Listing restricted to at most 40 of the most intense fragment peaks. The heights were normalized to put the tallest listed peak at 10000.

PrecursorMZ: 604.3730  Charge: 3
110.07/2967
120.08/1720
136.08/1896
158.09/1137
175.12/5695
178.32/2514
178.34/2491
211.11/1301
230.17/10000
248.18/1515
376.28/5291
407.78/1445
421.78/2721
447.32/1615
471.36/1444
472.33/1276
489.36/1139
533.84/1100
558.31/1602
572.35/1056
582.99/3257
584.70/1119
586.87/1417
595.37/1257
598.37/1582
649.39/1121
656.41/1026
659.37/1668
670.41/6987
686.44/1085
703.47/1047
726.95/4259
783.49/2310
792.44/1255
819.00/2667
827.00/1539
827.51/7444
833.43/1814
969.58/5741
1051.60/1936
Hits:
* (tmt)-KLSQRPTVAELLAR: 80%
Peak labels: 158.09 [y1-NH3], 175.12 [y1], 230.17 [tag ion], 421.78 [b5++], 471.36 [b2], 472.33 [y4], 598.37 [precursor-H2O+++], 670.41 [b10++], 686.44 [b4], 726.95 [b11++], 783.49 [b12++], 819.00 [b13++], 969.58 [y9]

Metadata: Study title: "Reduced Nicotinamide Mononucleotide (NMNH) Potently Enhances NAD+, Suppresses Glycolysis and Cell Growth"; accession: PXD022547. This sample is of Homo sapiens origin. Conditions of this sample: material: cultured cells. enzyme=trypsin. MS instrument: Orbitrap Fusion Lumos | fragmentation: HCD.